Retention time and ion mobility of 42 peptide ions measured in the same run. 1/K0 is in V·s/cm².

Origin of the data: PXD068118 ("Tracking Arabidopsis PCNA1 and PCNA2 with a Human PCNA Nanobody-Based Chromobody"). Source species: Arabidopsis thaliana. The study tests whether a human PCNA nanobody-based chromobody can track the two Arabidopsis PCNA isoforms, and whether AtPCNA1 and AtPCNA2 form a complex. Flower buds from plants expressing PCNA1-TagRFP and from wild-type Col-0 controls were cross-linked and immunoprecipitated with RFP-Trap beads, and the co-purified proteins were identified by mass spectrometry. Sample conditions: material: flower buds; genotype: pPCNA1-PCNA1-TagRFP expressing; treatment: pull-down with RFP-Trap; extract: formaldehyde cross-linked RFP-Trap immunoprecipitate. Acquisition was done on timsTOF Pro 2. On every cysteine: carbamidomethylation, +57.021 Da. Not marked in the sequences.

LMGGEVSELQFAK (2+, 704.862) RT 48.2 min; 1/K0 = 1.001
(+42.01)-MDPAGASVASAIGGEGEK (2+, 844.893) RT 50.2 min; 1/K0 = 1.176
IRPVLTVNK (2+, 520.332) RT 21.8 min; 1/K0 = 0.863
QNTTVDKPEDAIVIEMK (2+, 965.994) RT 41.3 min; 1/K0 = 1.155
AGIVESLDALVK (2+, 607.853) RT 68.0 min; 1/K0 = 0.920
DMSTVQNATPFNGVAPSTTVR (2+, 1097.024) RT 48.4 min; 1/K0 = 1.211
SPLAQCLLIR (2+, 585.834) RT 50.7 min; 1/K0 = 0.907
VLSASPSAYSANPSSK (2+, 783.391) RT 20.5 min; 1/K0 = 1.033
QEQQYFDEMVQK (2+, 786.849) RT 34.2 min; 1/K0 = 1.027
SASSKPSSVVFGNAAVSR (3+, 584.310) RT 25.6 min; 1/K0 = 0.906
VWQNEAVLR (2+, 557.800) RT 29.4 min; 1/K0 = 0.874
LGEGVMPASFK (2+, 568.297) RT 39.8 min; 1/K0 = 0.877
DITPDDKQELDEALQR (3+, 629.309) RT 35.4 min; 1/K0 = 0.908
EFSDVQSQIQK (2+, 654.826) RT 21.6 min; 1/K0 = 0.942
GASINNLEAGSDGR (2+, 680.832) RT 18.8 min; 1/K0 = 0.943
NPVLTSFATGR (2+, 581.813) RT 38.0 min; 1/K0 = 0.884
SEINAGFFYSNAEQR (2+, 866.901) RT 46.5 min; 1/K0 = 1.080
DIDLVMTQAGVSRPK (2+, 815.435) RT 42.0 min; 1/K0 = 1.125
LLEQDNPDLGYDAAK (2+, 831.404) RT 31.9 min; 1/K0 = 1.053
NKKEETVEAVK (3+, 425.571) RT 11.8 min; 1/K0 = 0.790
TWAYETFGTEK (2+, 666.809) RT 39.4 min; 1/K0 = 0.947
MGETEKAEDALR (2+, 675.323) RT 15.7 min; 1/K0 = 0.985
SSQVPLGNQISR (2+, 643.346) RT 23.3 min; 1/K0 = 0.967
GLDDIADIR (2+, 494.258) RT 39.8 min; 1/K0 = 0.831
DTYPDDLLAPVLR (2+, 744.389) RT 70.1 min; 1/K0 = 0.996
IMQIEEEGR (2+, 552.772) RT 20.6 min; 1/K0 = 0.861
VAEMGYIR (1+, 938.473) RT 24.1 min; 1/K0 = 1.224
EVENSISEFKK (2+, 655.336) RT 18.6 min; 1/K0 = 0.964
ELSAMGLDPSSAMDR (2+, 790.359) RT 47.1 min; 1/K0 = 1.035
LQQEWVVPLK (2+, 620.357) RT 53.6 min; 1/K0 = 0.921
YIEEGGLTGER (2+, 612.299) RT 20.1 min; 1/K0 = 0.907
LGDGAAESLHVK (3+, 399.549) RT 19.0 min; 1/K0 = 0.790
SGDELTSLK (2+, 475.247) RT 21.1 min; 1/K0 = 0.806
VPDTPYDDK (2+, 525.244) RT 14.7 min; 1/K0 = 0.849
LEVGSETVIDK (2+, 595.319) RT 28.1 min; 1/K0 = 0.891
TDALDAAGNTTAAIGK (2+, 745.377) RT 29.1 min; 1/K0 = 1.010
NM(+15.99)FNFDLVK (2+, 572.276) RT 52.8 min; 1/K0 = 0.891
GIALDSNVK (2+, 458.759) RT 21.8 min; 1/K0 = 0.821
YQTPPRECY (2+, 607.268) RT 15.0 min; 1/K0 = 0.887
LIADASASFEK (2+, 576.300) RT 28.2 min; 1/K0 = 0.879
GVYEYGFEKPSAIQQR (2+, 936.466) RT 32.7 min; 1/K0 = 1.172
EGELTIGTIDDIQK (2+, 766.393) RT 48.8 min; 1/K0 = 1.025